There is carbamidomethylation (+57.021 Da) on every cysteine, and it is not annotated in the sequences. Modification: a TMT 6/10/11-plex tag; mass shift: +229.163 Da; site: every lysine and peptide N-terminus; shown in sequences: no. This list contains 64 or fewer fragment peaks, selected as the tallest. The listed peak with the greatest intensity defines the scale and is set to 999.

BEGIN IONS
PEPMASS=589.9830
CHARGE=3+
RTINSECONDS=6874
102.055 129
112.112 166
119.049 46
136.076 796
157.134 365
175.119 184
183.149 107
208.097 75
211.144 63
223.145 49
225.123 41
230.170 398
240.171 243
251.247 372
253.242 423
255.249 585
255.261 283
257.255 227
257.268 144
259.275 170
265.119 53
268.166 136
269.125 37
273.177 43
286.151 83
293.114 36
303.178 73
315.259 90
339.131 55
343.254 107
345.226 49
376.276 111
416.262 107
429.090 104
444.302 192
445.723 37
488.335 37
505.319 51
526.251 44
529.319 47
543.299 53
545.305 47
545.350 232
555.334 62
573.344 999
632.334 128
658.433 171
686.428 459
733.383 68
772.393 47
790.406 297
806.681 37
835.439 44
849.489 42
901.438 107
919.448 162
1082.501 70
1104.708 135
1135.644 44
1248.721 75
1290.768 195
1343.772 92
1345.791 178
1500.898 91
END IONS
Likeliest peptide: ITEIYEGTSEIQR (99%)
Modifications: only the fixed ones
Formula: C74[13C]4H127N18[15N]O27
Calculated monoisotopic mass: 1766.9253 Da
Share of listed intensity explained: 50%
Bond coverage: 12 of 12
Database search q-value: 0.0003
Organism: Cyprinodon variegatus
Precursor neutral mass: 1766.927 Da
Fragment ions:
102.06	immonium E
136.08	immonium Y
175.12	y1
230.17	tag ion
265.12	internal-YE-CO
286.15	y2-NH3
293.11	internal-YE
303.18	y2
315.26	a1
343.25	b1
416.26	y3
444.30	b2
545.31	y4
545.35	a3
555.33	b3-H2O
573.34	b3
632.33	y5
658.43	a4
686.43	b4
733.38	y6
772.39	y7-H2O
790.41	y7
849.49	b5
901.44	y8-H2O
919.45	y8
1082.50	y9

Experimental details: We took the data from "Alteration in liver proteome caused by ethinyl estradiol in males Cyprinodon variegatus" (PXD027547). The sample is from Cyprinodon variegatus. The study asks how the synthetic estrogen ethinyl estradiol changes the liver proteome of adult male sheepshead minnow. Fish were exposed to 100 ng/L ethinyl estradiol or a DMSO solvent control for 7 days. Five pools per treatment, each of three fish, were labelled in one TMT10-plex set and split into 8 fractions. Recorded for this sample: run type: fraction series; material: liver; sex: male; TMT mix: 5 ethinyl estradiol 100 ng/L pools and 5 solvent control (DMSO) pools; time: 7 days exposure. Enzymatic digestion was performed using trypsin. The spectra were recorded on LTQ Orbitrap Elite.